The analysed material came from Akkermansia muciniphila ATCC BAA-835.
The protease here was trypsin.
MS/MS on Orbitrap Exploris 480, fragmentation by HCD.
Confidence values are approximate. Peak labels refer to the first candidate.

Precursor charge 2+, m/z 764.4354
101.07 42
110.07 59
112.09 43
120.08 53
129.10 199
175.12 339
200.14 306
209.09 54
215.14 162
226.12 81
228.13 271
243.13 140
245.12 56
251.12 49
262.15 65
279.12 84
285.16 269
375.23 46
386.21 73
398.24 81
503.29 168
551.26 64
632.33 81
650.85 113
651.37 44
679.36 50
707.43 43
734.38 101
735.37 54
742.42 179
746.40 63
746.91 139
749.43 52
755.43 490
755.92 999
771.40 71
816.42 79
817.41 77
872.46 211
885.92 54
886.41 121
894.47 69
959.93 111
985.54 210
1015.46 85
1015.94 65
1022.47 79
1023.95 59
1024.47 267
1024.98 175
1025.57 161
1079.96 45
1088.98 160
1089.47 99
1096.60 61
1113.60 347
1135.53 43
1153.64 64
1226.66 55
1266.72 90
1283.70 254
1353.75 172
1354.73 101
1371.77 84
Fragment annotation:
y1 +R 175.12
y2 +S 262.15
y3 +L 375.23
y4 +Q 503.29
y5 +E 632.33
b2 +NL 228.13
b3 +G 285.16
b4 +I 398.24
b9 1025.57
b10 +Q 1153.64
b11 +L 1266.72
b12 +S 1353.75
y2-NH3 245.12
y6-NH3 771.40
y6-NH3²⁺ 386.21
y7-NH3 872.46
y8-NH3 985.54
y9-NH3 1113.60
y11-NH3 1283.70
a2 200.14
prec-H2O²⁺ 755.43
prec-NH3²⁺ 755.92
int. LT 215.14
immonium Q 101.07
immonium R-NH3 112.09
What it could be:
1. NLGIQLTREQLSR | firm
Molecular formula: C64H114N22O21
Mass error: +2.2 ppm
Protein's organism: Akkermansia muciniphila
Stretches of unproven order: N1-L2, Q5-R8